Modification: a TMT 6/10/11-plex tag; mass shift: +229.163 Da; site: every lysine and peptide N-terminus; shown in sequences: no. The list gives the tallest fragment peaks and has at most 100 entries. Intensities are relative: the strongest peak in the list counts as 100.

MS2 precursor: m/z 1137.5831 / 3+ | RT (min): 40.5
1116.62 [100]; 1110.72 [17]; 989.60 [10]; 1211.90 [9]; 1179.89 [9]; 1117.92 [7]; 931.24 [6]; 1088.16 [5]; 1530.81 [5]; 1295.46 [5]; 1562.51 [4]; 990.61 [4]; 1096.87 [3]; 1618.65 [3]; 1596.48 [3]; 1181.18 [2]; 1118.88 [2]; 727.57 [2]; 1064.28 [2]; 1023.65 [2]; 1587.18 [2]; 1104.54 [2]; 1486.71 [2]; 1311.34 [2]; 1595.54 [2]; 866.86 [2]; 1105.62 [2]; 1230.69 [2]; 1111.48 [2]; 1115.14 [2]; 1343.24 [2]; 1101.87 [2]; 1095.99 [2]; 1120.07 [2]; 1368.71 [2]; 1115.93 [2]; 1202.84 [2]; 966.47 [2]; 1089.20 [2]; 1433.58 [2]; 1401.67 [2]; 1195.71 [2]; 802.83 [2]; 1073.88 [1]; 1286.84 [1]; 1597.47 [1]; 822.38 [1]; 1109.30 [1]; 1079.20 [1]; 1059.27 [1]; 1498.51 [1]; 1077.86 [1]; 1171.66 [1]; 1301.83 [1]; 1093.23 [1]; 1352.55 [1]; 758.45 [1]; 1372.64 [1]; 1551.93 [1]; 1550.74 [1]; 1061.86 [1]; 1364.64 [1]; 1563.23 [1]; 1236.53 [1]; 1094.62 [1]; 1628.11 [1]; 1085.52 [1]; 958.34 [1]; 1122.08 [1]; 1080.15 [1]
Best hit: LIRDFDEKQQEANETLAEM(+15.99)EEELR
Conf.: 99%
Calculated monoisotopic mass: 3409.7077 Da
Error: +5.8 ppm
Intensity explained: 17%
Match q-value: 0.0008
Organism: Homo sapiens
Measured neutral mass: 3409.727 Da
Assigned peaks: 1211.90 [y18²⁺], 727.57 [b4], 989.60 [b6], 866.86 [b10²⁺], 931.24 [b11²⁺], 1088.16 [b14²⁺], 1295.46 [b18²⁺], 1562.51 [b22²⁺], 990.61 [b6+i]

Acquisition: The sample was prepared from Homo sapiens. Protein in TEABC, TCEP reduction, MMTS alkylation, trypsin digestion, TMT 6-plex labelling and pooling; SCX fractionation then nano reversed-phase C18 LC-MS/MS on an Orbitrap Fusion Lumos. Proteolytic enzyme: trypsin. MS/MS on Orbitrap Fusion Lumos, fragmentation by CID. Fragment m/z values are accurate only to about 0.5.